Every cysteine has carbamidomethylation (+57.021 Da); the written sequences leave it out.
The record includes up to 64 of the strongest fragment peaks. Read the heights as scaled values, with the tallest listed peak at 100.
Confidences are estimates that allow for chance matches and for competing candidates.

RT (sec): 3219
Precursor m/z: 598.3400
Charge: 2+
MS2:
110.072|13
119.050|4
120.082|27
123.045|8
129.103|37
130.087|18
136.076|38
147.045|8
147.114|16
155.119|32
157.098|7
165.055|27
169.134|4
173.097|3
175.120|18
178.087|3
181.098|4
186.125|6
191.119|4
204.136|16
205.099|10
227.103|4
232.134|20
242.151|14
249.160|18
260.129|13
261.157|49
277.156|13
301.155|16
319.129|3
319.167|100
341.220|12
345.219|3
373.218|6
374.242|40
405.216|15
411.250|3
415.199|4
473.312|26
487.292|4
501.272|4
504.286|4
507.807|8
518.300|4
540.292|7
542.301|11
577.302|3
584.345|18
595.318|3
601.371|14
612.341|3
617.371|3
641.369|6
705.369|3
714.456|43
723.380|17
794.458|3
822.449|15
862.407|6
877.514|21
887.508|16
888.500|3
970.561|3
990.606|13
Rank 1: [Acetyl]-YLYLQVLGGK
Assignment confidence: 99%
Modifications: acetylation on the N-terminus
Mass error: +0.5 ppm
Bond coverage: 9 of 9
Source protein: Centrosomal protein of 76 kDa (CEP76, Q8TAP6)
Residues: 107-116
Measured neutral mass: 1194.665 Da
Annotation:
147.114  y1
204.136  y2
261.157  y3
374.242  y4
473.312  y5
601.371  y6
714.456  y7
877.514  y8
990.606  y9
319.167  b2
595.318  b4
723.380  b5
822.449  b6
129.103  y1-H2O
130.087  y1-NH3
186.125  y2-H2O
584.345  y6-NH3
487.292  y9-NH3 2+
301.155  b2-H2O
577.302  b4-H2O
705.369  b5-H2O
178.087  a1
242.151  LQ internal
249.160  LY-CO internal
277.156  LY internal
341.220  LQV internal
405.216  YLQ internal
504.286  YLQV internal
518.300  LYLQ internal
136.076  imm Y

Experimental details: The sample was prepared from Homo sapiens. The protein sample was treated with trypsin for digestion. Dissociation method: HCD.